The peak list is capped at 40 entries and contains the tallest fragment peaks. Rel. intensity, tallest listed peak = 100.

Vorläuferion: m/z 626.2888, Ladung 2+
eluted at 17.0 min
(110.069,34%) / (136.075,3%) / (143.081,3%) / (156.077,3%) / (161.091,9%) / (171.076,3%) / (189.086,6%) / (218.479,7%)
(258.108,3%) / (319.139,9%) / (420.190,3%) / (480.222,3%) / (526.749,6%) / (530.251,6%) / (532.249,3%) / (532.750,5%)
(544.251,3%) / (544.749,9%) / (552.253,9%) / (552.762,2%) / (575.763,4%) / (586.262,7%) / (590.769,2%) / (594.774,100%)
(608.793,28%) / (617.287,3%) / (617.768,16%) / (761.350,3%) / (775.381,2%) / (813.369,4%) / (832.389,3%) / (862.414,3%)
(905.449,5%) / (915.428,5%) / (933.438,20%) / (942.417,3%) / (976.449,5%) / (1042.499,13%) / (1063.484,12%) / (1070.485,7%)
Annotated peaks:
y2 +HY 319.139
y3 +T 420.190
y6 +QRA 775.381
y7 +S 862.414
y8 +N 976.449
y9 +S 1063.484
y9²⁺ 532.249
y10²⁺ +S 575.763
b2 +TS 189.086
b7 761.350
b8 +A 832.389
b9 +T 933.438
b10 +H 1070.485
y8-NH3²⁺ 480.222
b2-H2O 171.076
b3-H2O 258.108
b9-H2O 915.428
b10-H2O²⁺ 526.749
a2 161.091
a10 1042.499
prec-H2O²⁺ 617.287
prec-NH3²⁺ 617.768
imm. H 110.069
imm. Y 136.075
Peptide candidates:
1) TSSNSQRATHY (confidence 0.99)
PTMs: none; Chemical formula: C50H78N18O20; Error: -0.7 ppm; Share of listed intensity explained: 47%; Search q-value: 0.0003; Protein's organism: Homo sapiens

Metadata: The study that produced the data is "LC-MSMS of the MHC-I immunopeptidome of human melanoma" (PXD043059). organism=Homo sapiens. Experimental condition: extract: MHC class I immunoprecipitated peptides. A protease was not used on the sample before the peptides were measured. Measurements were performed with orbitrap as the instrument.